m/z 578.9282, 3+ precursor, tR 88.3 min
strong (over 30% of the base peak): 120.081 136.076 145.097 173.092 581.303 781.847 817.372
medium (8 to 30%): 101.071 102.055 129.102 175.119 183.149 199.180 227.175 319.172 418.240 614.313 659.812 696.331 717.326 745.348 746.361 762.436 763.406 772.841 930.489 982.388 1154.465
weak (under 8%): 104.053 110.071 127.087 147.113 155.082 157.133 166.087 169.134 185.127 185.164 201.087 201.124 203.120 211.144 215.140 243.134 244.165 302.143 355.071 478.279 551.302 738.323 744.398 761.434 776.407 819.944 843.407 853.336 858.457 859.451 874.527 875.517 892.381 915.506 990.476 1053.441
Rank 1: TAEDGRDFFDYVSGR [0.99]
Formula: C75H107N21O27
Monoisotopic mass: 1733.7645 Da
Bond coverage: 11 of 14
Neutral mass: 1733.763 Da
Stretches of unproven order: G5-D7, S13-G14
Peak identities:
  102.055 imm(E)
  120.081 imm(F)
  136.076 imm(Y)
  145.097 a2
  155.082 b2-H2O
  173.092 b2
  175.119 y1
  201.087 internal-AE
  302.143 y3-NH3
  319.172 y3
  418.240 y4
  581.303 y5
  659.812 y11^2+
  696.331 y6
  717.326 y12^2+
  772.841 y13-H2O^2+
  781.847 y13^2+
  817.372 y14^2+
  843.407 y7
  892.381 b8
  990.476 y8
  1154.465 b10

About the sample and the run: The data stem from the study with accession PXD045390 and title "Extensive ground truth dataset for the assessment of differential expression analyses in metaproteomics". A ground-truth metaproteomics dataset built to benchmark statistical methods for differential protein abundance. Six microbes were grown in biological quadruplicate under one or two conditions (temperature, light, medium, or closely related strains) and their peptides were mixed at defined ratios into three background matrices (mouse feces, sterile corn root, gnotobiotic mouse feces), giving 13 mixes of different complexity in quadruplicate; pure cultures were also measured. Proteolytic enzyme: trypsin. Acquired on Orbitrap Exploris 480 with HCD.